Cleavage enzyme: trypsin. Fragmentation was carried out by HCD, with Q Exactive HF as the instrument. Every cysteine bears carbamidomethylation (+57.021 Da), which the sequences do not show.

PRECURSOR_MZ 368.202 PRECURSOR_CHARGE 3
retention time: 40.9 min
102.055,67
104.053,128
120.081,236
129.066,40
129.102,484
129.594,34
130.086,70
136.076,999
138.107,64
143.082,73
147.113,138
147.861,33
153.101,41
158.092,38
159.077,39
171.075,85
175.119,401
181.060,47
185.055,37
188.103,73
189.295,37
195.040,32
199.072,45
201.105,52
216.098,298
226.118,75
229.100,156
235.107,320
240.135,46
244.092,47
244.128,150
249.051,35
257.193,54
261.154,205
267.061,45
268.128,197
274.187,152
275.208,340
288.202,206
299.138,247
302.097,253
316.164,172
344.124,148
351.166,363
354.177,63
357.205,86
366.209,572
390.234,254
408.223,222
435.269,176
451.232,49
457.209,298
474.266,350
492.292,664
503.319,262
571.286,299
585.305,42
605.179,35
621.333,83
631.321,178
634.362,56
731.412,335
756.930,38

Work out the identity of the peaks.
366.209	y6(2+)
129.102	y1-H2O
275.208	y2
731.412	y6
457.209	internal PMID
216.098	b2
503.319	y4
390.234	y3
147.113	y1
104.053	imm. M
357.205	y6-H2O(2+)
188.103	a2
130.086	y1-NH3
138.107	y2(2+)
354.177	b4-H2O
634.362	y5
451.232	b5-H2O
199.072	b2-NH3
585.305	internal PMIDK
129.594	y2-NH3(2+)

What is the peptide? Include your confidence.
NTGVPMIDKK, 0.99

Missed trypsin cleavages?
Missed after K9; count 1.